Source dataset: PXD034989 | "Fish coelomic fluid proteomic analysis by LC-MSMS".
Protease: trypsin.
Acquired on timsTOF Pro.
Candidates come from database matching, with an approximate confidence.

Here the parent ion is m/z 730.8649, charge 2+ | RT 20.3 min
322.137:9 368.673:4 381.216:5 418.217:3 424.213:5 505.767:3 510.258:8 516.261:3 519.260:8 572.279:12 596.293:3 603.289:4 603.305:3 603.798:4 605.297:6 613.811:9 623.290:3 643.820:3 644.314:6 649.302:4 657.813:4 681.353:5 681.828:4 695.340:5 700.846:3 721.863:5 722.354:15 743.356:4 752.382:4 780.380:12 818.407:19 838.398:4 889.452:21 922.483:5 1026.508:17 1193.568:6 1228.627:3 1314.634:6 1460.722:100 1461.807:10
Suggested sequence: AYSIHAHGLSYNK (0.99)
Modified residues: none; Calculated monoisotopic mass: 1459.7208 Da; Precursor error: -3.8 ppm
Peak identities: 322.137 = b3; 424.213 = y3; 510.258 = b10-H2O++; 519.260 = b10++; 572.279 = b5; 605.297 = y11-NH3++; 613.811 = y11++; 649.302 = b12-NH3++; 657.813 = b12++; 681.353 = y6; 695.340 = y12++; 721.863 = precursor-H2O++; 722.354 = precursor-NH3++; 752.382 = a7; 780.380 = b7; 818.407 = y7; 889.452 = y8; 1026.508 = y9; 1314.634 = b12; 1460.722 = precursor